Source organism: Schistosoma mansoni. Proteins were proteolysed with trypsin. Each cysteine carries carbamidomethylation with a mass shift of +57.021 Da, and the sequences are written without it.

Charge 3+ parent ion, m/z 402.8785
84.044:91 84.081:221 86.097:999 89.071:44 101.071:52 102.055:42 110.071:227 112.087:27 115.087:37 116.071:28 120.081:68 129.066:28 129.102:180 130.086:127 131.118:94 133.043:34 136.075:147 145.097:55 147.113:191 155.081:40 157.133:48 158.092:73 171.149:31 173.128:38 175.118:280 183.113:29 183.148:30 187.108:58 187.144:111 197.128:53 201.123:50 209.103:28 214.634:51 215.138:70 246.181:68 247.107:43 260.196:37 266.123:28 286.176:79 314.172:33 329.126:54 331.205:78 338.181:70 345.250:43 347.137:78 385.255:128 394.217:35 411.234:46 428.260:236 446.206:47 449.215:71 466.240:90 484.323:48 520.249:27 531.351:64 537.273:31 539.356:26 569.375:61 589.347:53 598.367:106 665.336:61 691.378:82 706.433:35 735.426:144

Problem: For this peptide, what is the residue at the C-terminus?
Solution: Arginine (R)

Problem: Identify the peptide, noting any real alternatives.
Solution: INDEHNVPLR
Chance of being right: 0.99

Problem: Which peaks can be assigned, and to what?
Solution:
175.118	y1
385.255	y3
484.323	y4
598.367	y5
735.426	y6
158.092	y1-NH3
84.044	imm(E-H2O)
86.097	imm(L/I)
102.055	imm(E)
110.071	imm(H)
112.087	imm(R-NH3)